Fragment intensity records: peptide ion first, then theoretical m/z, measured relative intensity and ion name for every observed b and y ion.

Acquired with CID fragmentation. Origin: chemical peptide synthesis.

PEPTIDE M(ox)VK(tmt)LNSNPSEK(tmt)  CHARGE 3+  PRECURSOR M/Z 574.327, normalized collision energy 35
247.111 2 b2
302.688 5 b3^2
345.205 49 y4^2
359.230 6 b4^2
376.276 100 y1
402.227 8 y5^2
416.252 13 b5^2
445.743 5 y6^2
459.768 10 b6^2
502.764 9 y7^2
505.318 15 y2
516.789 43 b7^2
559.306 18 y8^2
592.350 12 y3
604.369 6 b3
608.831 6 b9^2
673.353 8 b10^2
689.403 70 y4
717.453 6 b4
737.935 17 y9^2
787.469 3 y10^2
803.446 8 y5
831.496 5 b5
890.478 6 y6
918.528 4 b6
1004.521 2 y7
1032.571 11 b7

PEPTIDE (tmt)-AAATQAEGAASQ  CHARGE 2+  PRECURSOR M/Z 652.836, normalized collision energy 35
234.108 40 y2
301.207 5 b1
305.146 28 y3
372.244 8 b2
376.183 5 y4
433.204 18 y5
443.282 12 b3
544.329 25 b4
562.247 28 y6
633.284 18 y7
672.388 20 b5
743.425 30 b6
761.342 3 y8
862.390 12 y9
872.468 33 b7
929.489 8 b8
933.427 5 y10
1000.526 55 b9
1004.464 3 y11
1071.563 100 b10
1158.595 45 b11

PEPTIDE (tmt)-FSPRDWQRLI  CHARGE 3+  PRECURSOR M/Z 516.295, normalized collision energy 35
359.216 20 b4^2
401.287 8 y3
416.729 100 b5^2
464.271 24 b2
493.780 4 y7^2
509.769 20 b6^2
529.346 8 y4
542.307 8 y8^2
573.798 12 b7^2
585.823 8 y9^2
715.425 40 y5
717.424 8 b4
830.452 12 y6

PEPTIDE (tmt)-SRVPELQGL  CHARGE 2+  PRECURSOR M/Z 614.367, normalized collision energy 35
189.123 2 y2
317.182 5 y3
335.216 3 b4^2
399.737 60 b5^2
430.266 4 y4
456.279 41 b6^2
473.303 18 b2
520.309 100 b7^2
548.819 51 b8^2
572.372 15 b3
656.361 16 y6
669.424 1 b4
755.430 6 y7
798.467 23 b5
911.551 27 b6
1039.610 9 b7
1096.631 3 b8

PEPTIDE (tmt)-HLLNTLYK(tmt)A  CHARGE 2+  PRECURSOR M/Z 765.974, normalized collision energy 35
367.229 28 b1
447.313 15 y2
480.313 30 b2
526.321 2 y7^2
593.397 26 b3
610.376 23 y3
707.440 36 b4
721.450 100 b8^2
723.460 15 y4
808.488 6 b5
824.508 16 y5
921.572 16 b6
938.551 37 y6
1051.635 43 y7
1084.635 10 b7
1164.719 35 y8

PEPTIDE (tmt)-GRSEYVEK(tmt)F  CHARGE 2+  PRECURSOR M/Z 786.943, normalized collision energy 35
287.192 2 b1
330.187 1 b4^2
376.231 3 y4^2
443.293 12 b2
461.253 4 b6^2
522.284 3 y6^2
523.344 55 y2
525.775 5 b7^2
530.325 6 b3
643.851 6 y8^2
652.387 18 y3
659.367 29 b4
704.403 100 b8^2
751.455 13 y4
822.431 6 b5
914.518 43 y5
921.499 11 b6
1043.561 8 y6
1050.542 54 b7
1130.593 27 y7

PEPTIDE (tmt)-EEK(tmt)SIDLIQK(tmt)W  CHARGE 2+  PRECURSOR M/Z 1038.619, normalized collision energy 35
359.213 3 b1
488.255 5 b2
562.355 16 y2
580.832 7 b6^2
637.374 3 b7^2
690.414 21 y3
693.916 3 b8^2
757.945 5 b9^2
794.995 27 y9^2
803.498 12 y4
845.513 15 b3
859.516 34 y10^2
916.582 85 y5
932.545 9 b4
936.574 100 b10^2
1031.609 6 y6
1045.629 5 b5
1144.693 6 y7
1160.656 100 b6
1231.725 14 y8
1273.740 13 b7
1386.824 23 b8
1514.883 16 b9
1588.983 4 y9
1718.025 4 y10

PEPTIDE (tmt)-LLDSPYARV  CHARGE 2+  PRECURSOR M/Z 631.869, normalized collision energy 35
343.254 8 b1
456.338 6 b2
571.365 100 b3
573.329 20 b8^2
605.341 4 y5
658.397 10 b4
692.373 95 y6
807.400 6 y7
918.513 6 b6
920.484 8 y8
989.551 5 b7

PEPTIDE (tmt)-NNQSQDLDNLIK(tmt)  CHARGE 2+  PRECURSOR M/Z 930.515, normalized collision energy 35
344.213 8 b1
376.276 45 y1
458.256 7 b2
489.360 23 y2
586.315 13 b3
602.444 12 y3
673.347 15 b4
716.487 96 y4
801.405 15 b5
831.514 15 y5
916.432 62 b6
944.598 49 y6
1029.516 11 b7
1059.625 15 y7
1144.543 100 b8
1187.683 9 y8
1258.586 17 b9
1274.715 13 y9
1371.670 21 b10
1402.774 2 y10
1484.754 38 b11
1516.817 8 y11